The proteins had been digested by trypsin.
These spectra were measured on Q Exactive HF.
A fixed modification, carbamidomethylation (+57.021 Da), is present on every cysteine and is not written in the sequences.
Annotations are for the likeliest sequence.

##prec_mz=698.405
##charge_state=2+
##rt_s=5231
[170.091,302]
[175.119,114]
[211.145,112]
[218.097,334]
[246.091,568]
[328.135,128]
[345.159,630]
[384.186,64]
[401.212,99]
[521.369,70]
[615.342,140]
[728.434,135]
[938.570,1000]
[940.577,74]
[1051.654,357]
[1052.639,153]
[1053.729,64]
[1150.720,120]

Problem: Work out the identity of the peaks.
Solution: 938.570 [y8], 345.159 [b3], 246.091 [b2], 1051.654 [y9], 218.097 [a2], 615.342 [y5], 728.434 [y6], 328.135 [b3-NH3], 1150.720 [y10], 175.119 [y1], 211.145 [internal-LP], 401.212 [y3], 384.186 [y3-NH3]

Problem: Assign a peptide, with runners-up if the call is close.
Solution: {"NMVLPLLTLPER": "99%"}